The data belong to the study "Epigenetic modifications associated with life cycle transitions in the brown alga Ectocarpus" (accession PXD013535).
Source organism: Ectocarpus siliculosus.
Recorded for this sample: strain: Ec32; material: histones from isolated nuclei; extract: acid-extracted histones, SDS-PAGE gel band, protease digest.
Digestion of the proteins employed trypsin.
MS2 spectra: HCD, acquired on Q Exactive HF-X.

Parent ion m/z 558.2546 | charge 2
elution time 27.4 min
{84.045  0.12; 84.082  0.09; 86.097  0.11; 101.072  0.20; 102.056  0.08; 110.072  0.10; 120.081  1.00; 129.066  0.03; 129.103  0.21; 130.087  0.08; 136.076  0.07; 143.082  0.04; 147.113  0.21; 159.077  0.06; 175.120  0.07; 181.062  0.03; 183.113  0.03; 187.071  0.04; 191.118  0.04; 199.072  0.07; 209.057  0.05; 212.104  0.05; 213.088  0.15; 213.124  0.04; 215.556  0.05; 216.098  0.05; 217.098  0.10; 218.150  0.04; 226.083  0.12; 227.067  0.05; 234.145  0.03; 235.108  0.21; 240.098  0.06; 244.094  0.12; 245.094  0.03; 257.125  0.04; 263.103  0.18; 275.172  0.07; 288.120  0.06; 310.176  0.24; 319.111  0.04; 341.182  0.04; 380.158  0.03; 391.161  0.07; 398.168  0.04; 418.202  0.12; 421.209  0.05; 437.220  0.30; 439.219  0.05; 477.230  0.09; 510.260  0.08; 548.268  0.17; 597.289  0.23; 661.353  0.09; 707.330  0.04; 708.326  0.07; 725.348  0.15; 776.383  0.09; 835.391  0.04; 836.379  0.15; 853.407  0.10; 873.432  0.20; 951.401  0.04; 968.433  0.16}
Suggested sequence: FDQQSAEYK
Posterior probability: 0.99
PTMs: none
Chemical formula: C49H70N12O18
Monoisotopic mass: 1114.4931 Da
Precursor mass error: +1.4 ppm
Explained intensity: 63%
Backbone bonds with an ion: 8 of 8
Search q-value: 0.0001
Taxon: Ectocarpus siliculosus
Residues whose order the peaks leave open: none
Explained peaks: y1 = 147.113, y2 = 310.176, y3 = 439.219, y4 = 510.260, y5 = 597.289, y6 = 725.348, y7 = 853.407, y8 = 968.433, b2 = 263.103, b3 = 391.161, y1-H2O = 129.103, y1-NH3 = 130.087, y3-H2O = 421.209, y6-NH3 = 708.326, y7-H2O = 835.391, y7-NH3 = 836.379, y7-H2O^2 = 418.202, b2-H2O = 245.094, a2 = 235.108, int(SA) = 159.077, int(QS) = 216.098, int(DQ) = 244.094, int(QQ) = 257.125, int(SAE) = 288.120, imm(E-H2O) = 84.045, imm(K-NH3) = 84.082, imm(Q) = 101.072, imm(E) = 102.056, imm(F) = 120.081, imm(Y) = 136.076